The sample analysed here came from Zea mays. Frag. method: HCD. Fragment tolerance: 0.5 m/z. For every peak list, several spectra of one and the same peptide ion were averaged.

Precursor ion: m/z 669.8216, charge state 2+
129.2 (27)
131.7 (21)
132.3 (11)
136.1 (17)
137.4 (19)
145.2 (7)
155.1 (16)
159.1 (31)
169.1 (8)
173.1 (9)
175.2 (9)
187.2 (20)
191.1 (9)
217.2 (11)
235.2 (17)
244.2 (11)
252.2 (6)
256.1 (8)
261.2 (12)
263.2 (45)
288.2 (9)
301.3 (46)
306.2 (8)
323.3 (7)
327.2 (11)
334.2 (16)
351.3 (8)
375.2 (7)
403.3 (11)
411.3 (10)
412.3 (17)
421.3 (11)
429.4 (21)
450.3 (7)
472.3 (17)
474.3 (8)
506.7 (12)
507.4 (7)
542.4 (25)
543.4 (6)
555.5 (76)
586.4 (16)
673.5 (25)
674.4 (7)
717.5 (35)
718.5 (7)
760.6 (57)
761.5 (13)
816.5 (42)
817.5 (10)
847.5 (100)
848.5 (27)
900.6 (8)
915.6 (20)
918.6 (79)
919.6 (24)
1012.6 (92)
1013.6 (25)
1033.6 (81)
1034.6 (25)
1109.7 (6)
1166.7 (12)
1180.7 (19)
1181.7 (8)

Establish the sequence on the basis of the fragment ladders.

The precursor sits at m/z 669.8216 with charge 2+, so the neutral mass is 1337.629 Da.

Take water plus a proton (19.018) as the start and read the y series from the C-terminus:
y2 244.2: +225.2 = a gap consistent with K/Q + P
y3 301.3: +57.1 = G
y4 429.4: +128.1 = K/Q
y5 542.4: +113.0 = L/I
y6 673.5: +131.1 = M
y7 760.6: +87.1 = S
y8 847.5: +86.9 = S
y9 918.6: +71.1 = A
y10 1033.6: +115.0 = D
y11 1180.7: +147.1 = F
Intact peptide (MH+) less the final y ion: 157.9 = a gap consistent with A + S, or G + T

The b ladder begins at 1.007 (a proton) and is read from the N-terminus:
b2 159.1: +158.1 = a gap consistent with A + S, or G + T
b3 306.2: +147.1 = F
b4 421.3: +115.1 = D

What the steps support is [158.1]FDASSML(K/Q)G[225.2]; they leave the rest open. Mass does not tell L from I, so L stands for either.

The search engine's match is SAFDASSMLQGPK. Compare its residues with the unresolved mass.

SA weighs 158.069, for the gap of 158.1.
PK weighs 225.148, for the gap of 225.2.
Calculated mass 1337.629 Da; observed 1337.629 Da.

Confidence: very high, 99%
Peaks accounted for: {"y1-H2O": 129.2, "b2": 159.1, "y2": 244.2, "b3-H2O": 288.2, "y3": 301.3, "b3": 306.2, "b4-H2O": 403.3, "y4-H2O": 411.3, "y4-NH3": 412.3, "b4": 421.3, "y4": 429.4, "b5-H2O": 474.3, "y5": 542.4, "y5 iso1": 543.4, "y6": 673.5, "y6 iso1": 674.4, "y7": 760.6, "y7 iso1": 761.5, "y8": 847.5, "y8 iso1": 848.5, "y9": 918.6, "y9 iso1": 919.6, "y10": 1033.6, "y10 iso1": 1034.6, "y11": 1180.7, "y11 iso1": 1181.7}